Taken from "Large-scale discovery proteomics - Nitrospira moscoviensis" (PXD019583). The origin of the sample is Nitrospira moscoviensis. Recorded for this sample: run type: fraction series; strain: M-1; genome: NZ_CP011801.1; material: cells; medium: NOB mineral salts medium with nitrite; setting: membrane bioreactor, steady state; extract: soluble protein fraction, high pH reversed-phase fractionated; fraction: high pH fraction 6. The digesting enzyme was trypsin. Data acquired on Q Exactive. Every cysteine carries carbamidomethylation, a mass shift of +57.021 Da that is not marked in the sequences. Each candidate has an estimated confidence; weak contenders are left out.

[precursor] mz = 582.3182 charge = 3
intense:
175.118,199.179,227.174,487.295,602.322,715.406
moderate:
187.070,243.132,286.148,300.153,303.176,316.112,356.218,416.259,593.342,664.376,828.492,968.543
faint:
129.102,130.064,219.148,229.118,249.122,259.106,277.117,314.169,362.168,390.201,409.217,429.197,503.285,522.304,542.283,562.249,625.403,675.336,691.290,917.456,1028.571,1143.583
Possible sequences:
1. LLEFVDAEIIDALQR - high
Mods: none
Chemical formula: C79H129N19O25
Protein: Soluble pyridine nucleotide transhydrogenase (sthA, A0A0K2G993)
Residues: 208-222
Taxon: Nitrospira moscoviensis
Observed mass: 1743.933 Da
Residues the ladder does not order: V5-D6, A7-E8
Marked peaks: {"y1": 175.12, "internal-DA": 187.07, "a2": 199.18, "b2": 227.17, "internal-ID": 229.12, "internal-LE": 243.13, "internal-EF-CO": 249.12, "internal-EF-H2O": 259.11, "internal-EF": 277.12, "y2-NH3": 286.15, "internal-IDA": 300.15, "y2": 303.18, "internal-AEI": 314.17, "internal-DAE": 316.11, "b3": 356.22, "internal-FVD": 362.17, "internal-LEF": 390.20, "y3": 416.26, "internal-DAEI": 429.20, "y4": 487.30, "b4": 503.29, "y5": 602.32, "y6": 715.41, "y7": 828.49, "b8": 917.46, "y9": 1028.57}
Probably co-isolated: KGVVQILDDLAALAYR [z=3] - y3 409.22, y4 522.30, b6 625.40, y6 664.38